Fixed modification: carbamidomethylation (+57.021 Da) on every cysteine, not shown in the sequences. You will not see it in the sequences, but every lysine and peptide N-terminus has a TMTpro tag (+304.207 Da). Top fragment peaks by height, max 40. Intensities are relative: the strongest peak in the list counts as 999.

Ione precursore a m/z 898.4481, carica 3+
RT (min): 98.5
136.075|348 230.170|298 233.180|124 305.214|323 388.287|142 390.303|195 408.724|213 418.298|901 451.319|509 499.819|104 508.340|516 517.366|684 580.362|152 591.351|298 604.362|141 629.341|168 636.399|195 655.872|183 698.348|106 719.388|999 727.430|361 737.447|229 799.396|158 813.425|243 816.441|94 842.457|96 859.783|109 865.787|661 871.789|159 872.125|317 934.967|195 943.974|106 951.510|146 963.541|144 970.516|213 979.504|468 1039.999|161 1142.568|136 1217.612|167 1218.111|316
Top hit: LVPVERNS(+79.97)EAEDQDFEK
Assignment confidence: 0.99
Modified residues: phosphorylation on S8
Precursor error: -0.7 ppm
Matched intensity: 48%
Bonds covered: 8 of 16
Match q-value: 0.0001
Residues the ladder does not order: P3-R6, N7-D12
Peaks accounted for: 451.319 [y1 +K], 580.362 [y2 +E], 727.430 [y3 +F], 842.457 [y4 +D], 970.516 [y5 +Q], 418.298 [b1 +L], 517.366 [b2 +V], 499.819 [b6 2+], 1039.999 [y15-H3PO4 2+], 591.351 [b8-H3PO4 2+], 655.872 [b9-H3PO4 2+], 813.425 [b12-H3PO4 2+], 934.967 [b14-H3PO4 2+], 390.303 [a1], 865.787 [prec-H3PO4 3+], 305.214 [whole tag]

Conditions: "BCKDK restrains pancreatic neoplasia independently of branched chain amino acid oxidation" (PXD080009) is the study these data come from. Taxonomy: Mus musculus. Pancreas ground under liquid nitrogen, lysed with SDC, S-trap tryptic digestion, TMTpro 16-plex labelling, Fe-NTA phosphopeptide enrichment, nanoLC Orbitrap Fusion Lumos with FAIMS, DDA hrMS2. Cleaved with trypsin. The measurements used Orbitrap Fusion Lumos as the mass spectrometer and HCD for fragmentation.